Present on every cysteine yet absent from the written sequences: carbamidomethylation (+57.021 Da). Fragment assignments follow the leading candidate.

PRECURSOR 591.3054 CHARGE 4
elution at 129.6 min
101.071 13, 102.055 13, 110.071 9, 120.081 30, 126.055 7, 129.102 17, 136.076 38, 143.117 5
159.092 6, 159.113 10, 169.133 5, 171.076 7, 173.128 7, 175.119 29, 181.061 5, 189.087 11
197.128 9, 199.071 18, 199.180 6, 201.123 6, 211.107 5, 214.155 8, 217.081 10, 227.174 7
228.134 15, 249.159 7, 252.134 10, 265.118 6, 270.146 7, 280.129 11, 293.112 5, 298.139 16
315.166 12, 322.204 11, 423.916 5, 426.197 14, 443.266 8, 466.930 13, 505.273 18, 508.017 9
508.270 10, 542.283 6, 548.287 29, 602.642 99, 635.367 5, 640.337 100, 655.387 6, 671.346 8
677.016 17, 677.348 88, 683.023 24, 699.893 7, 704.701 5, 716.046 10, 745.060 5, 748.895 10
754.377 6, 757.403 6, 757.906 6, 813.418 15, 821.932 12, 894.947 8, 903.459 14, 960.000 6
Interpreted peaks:
175.119  y1
322.204  y5^2+
443.266  y7^2+
635.367  y10^2+
423.916  y10^3+
699.893  y11^2+
466.930  y11^3+
757.403  y12^2+
505.273  y12^3+
821.932  y13^2+
548.287  y13^3+
903.459  y14^2+
602.642  y14^3+
960.000  y15^2+
640.337  y15^3+
683.023  y16^3+
716.046  y17^3+
745.060  y18^3+
217.081  b2
748.895  y12-NH3^2+
813.418  y13-NH3^2+
894.947  y14-NH3^2+
199.071  b2-H2O
298.139  b3-H2O
426.197  b4-H2O
102.055  a1
189.087  a2
228.134  internal-VQ
265.118  internal-YE-CO
293.112  internal-YE
315.166  internal-SVQ
101.071  imm. Q
136.076  imm. Y
757.906  y12^2+ M+1
Matches: {"ESVQLYEDEVRELEQALRR": "high"}
Modified residues: none
Formula: C100H164N30O36
Monoisotopic mass: 2361.1925 Da
Precursor mass error: +0.0 ppm
Backbone bonds with an ion: 12 of 18
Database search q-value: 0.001
From protein: Synemin (Synm, Q70IV5)
Location: 197-215
Taxon: Mus musculus
Neutral mass: 2361.192 Da
Order not shown by the fragments: V10-E12, L13-E14, Q15-R18

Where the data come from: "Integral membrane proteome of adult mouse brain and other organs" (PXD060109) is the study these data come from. In terms of species, the sample is from Mus musculus. Enzymatic digestion was performed using trypsin.